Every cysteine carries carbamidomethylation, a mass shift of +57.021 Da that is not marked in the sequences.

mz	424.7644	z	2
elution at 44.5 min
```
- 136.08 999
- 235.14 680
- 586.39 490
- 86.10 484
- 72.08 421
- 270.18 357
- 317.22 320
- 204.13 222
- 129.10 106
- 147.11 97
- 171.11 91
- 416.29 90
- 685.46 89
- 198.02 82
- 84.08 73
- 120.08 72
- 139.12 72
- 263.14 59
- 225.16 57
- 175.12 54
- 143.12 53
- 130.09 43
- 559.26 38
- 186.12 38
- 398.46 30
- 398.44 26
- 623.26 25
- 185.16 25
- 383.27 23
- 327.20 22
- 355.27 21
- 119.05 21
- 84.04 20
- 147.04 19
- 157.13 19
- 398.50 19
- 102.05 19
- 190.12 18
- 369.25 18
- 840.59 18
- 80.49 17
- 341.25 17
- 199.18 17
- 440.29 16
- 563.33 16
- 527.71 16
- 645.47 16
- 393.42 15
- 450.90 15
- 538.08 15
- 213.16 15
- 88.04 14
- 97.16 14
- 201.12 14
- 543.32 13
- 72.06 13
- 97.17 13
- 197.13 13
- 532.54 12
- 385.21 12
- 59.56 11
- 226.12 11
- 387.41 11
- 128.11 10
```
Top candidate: YVGLVIGK
Chance of being right: 99%
Formula: C41H69N9O10; Calculated mass: 847.5167 Da; Precursor error: -2.9 ppm; Backbone bonds with an ion: 6 of 7
Peak labels:
72.08	immonium V
84.08	immonium K-17
86.10	immonium L/I
129.10	y1-18
130.09	y1-17
136.08	immonium Y
143.12	GL-28 internal
147.11	y1
171.11	GL internal
185.16	LV-28 internal
186.12	y2-18
204.13	y2
213.16	LV internal
235.14	a2
263.14	b2
270.18	VGL internal
317.22	y3
369.25	VGLV internal
383.27	GLVI internal
416.29	y4
586.39	y6
685.46	y7

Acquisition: The sample is from Schistosoma mansoni. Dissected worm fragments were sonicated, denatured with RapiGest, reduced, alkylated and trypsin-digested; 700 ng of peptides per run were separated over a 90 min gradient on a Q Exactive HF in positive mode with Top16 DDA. Experimental condition: material: esophageal fragment of adult worm; time: adult, 45 days after mouse infection. The digest was prepared with trypsin. What were the spectra measured on? Q Exactive HF.